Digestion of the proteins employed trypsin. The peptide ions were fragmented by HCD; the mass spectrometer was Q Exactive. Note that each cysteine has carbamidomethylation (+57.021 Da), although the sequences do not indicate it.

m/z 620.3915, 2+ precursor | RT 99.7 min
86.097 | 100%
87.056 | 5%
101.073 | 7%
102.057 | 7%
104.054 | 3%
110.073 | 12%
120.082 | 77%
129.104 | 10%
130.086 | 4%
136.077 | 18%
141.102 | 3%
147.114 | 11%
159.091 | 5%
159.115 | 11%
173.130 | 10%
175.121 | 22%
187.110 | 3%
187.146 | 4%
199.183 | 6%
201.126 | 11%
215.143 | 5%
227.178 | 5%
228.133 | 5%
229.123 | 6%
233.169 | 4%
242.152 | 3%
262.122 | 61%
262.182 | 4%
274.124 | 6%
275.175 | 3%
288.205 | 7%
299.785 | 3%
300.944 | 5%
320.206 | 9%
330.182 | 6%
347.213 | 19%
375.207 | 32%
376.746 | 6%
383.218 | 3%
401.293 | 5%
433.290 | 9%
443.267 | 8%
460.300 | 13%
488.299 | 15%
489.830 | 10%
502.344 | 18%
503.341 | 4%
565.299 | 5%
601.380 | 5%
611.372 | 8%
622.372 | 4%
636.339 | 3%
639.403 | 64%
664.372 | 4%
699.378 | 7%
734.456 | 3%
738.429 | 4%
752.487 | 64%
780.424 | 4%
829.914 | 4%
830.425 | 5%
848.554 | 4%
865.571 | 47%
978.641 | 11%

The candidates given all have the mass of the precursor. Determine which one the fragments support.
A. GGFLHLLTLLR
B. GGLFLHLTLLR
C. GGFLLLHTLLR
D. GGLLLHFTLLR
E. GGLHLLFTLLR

Choice C (GGFLLLHTLLR).

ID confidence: 0.99
What each peak is: 86.097 Imm-L/I; 120.082 Imm-F; 752.487 y6; 639.403 y5; 262.122 b3; 865.571 y7; 375.207 b4; 175.121 y1; 347.213 a4; 502.344 y4; 488.299 b5; 460.300 a5; 110.073 Imm-H; 978.641 y8; 489.830 y8++; 433.290 y7++; 320.206 y5++; 288.205 y2; 376.746 y6++; 199.183 LL-CO internal; 215.143 TL internal; 227.178 LL internal; 601.380 b6; 401.293 y3; 87.056 a2; 738.429 b7; 848.554 y7-NH3; 622.372 y5-NH3; 187.146 TL-CO internal